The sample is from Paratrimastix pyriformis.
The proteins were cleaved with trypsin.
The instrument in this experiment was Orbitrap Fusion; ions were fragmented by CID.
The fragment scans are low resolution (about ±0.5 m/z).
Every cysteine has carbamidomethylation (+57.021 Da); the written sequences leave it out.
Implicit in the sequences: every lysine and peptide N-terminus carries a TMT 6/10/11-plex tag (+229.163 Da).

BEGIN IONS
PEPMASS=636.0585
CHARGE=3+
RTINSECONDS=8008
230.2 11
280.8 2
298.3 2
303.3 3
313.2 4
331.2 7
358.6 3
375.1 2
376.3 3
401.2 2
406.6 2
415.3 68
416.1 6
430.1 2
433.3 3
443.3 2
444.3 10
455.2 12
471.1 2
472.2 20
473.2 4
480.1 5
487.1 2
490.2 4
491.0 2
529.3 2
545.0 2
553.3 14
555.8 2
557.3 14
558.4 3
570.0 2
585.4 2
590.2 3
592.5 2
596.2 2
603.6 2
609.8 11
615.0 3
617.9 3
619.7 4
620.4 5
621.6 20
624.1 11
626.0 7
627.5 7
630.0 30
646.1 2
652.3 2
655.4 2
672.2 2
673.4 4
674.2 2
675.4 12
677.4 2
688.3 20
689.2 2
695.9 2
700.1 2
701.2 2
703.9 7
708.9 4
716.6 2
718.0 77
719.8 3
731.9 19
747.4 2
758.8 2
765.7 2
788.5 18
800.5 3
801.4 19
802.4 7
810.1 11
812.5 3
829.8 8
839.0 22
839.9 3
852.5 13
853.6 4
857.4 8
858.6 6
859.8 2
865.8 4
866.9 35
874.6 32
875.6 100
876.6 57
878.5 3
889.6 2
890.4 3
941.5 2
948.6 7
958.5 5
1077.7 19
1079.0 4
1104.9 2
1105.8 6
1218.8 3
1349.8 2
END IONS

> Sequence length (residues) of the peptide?
Number of residues: 12.

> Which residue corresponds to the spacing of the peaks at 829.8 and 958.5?
The distance between the peaks is 128.7, which fits the residue mass of glutamate (E), 129.0.

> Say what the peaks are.
y4 472.2, y5 +K 829.8, y5++ 415.3, y6 +E 958.5, y7 +F 1105.8, y7++ 553.3, y8 +L 1218.8, y8++ 609.8, y9 +M 1349.8, y9++ 675.4, y10++ +L 731.9, y11++ +L 788.5, b1 +T 331.2, b2 +L 444.3, b3 +L 557.3, b4 +M 688.3, b5 +L 801.4, b6 +F 948.6, b7 +E 1077.7, b8++ +K 718.0, b10++ +PS 810.1, b11++ +L 866.9, y4-NH3 455.2, y5-NH3 812.5, a1 303.3, precursor-H2O+++ 630.0, y4 isotope 473.2, b3 isotope 558.4, b4 isotope 689.2, b5 isotope 802.4

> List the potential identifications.
TLLMLFEKPSLR 99%

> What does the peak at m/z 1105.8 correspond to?
m/z 1105.8 represents y7, namely the last 7 residues (FEKPSLR), charge 1+.